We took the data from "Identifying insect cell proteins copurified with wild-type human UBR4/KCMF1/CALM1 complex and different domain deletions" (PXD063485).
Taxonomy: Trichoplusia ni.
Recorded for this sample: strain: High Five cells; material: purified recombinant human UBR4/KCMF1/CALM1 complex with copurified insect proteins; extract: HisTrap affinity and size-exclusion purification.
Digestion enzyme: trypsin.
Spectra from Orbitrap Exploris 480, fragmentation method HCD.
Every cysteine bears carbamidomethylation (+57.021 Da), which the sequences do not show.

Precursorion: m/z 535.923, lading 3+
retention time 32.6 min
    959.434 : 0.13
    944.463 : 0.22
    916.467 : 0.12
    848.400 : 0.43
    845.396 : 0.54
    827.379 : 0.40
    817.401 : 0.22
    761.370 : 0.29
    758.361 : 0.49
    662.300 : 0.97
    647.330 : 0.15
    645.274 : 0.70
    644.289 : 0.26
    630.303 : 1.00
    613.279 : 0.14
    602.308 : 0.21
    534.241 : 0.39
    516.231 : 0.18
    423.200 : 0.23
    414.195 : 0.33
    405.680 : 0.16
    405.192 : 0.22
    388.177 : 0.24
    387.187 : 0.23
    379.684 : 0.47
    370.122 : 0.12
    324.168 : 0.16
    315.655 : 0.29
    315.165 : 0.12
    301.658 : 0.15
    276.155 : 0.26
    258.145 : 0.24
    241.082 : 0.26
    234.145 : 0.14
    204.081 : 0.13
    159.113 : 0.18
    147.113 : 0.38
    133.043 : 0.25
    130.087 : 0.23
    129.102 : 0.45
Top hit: CARLEQSVQEEEK - 0.99
Modifications: only the fixed ones
Monoisotopic mass: 1604.7464 Da
Matched intensity: 87%
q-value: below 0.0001
Source protein: Exocyst complex component 5 (LOC113498617, A0A7E5W1L0)
Location: 65-77
Observed mass: 1604.747 Da
Residues the ladder does not order: C1-R3, L4-E5
Matched peaks:
m/z 129.102: y1-H2O
m/z 130.087: y1-NH3
m/z 133.043: a1
m/z 147.113: y1
m/z 204.081: a2
m/z 258.145: y2-H2O
m/z 276.155: y2
m/z 315.165: int. QSV
m/z 315.655: b5²⁺
m/z 379.684: b6²⁺
m/z 387.187: y3-H2O
m/z 388.177: b3
m/z 414.195: b7-H2O²⁺
m/z 423.200: b7²⁺
m/z 516.231: y4-H2O
m/z 534.241: y4
m/z 602.308: a5
m/z 613.279: b5-NH3
m/z 630.303: b5
m/z 644.289: y5-H2O
m/z 645.274: y5-NH3
m/z 662.300: y5
m/z 758.361: b6
m/z 761.370: y6
m/z 817.401: a7
m/z 827.379: b7-H2O
m/z 845.396: b7
m/z 848.400: y7
m/z 916.467: a8
m/z 944.463: b8
m/z 959.434: y8-NH3